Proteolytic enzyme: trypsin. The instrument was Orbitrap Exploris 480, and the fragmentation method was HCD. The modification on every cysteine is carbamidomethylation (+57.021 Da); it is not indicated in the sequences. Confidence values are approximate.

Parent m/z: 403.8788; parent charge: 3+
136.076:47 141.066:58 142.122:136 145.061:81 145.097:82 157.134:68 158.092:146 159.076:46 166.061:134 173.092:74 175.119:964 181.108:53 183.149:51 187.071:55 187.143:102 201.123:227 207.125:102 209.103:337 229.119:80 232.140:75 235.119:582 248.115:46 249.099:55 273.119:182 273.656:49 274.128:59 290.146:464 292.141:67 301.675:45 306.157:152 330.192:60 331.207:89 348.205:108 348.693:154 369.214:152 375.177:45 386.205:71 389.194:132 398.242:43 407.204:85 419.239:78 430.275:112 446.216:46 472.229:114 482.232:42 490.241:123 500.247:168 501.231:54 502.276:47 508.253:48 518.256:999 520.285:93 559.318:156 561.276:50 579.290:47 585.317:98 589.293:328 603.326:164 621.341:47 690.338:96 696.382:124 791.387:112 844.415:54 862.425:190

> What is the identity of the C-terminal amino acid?
Arginine, written R.

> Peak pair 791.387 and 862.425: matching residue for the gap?
Delta = 71.038; match: alanine (A) (residue mass 71.037).

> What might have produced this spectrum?
LPHATTADLDR 0.99

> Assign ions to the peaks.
[(175.119, "y1"), (290.146, "y2"), (518.256, "y4"), (589.293, "y5"), (690.338, "y6"), (791.387, "y7"), (862.425, "y8"), (500.247, "y9^2+"), (348.205, "b3"), (419.239, "b4"), (520.285, "b5"), (621.341, "b6"), (158.092, "y1-NH3"), (273.119, "y2-NH3"), (386.205, "y3-NH3"), (501.231, "y4-NH3"), (844.415, "y8-H2O"), (330.192, "b3-H2O"), (502.276, "b5-H2O"), (603.326, "b6-H2O"), (183.149, "a2"), (145.097, "AT-CO internal"), (159.076, "AD-CO internal"), (173.092, "AT internal"), (181.108, "HA-CO internal"), (187.071, "AD internal"), (201.123, "DL-CO internal"), (207.125, "PH-CO internal"), (209.103, "HA internal"), (229.119, "DL internal"), (235.119, "PH internal"), (306.157, "PHA internal"), (407.204, "PHAT internal"), (508.253, "PHATT internal"), (579.290, "PHATTA internal")]

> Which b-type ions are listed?
b3, b4, b5 and b6.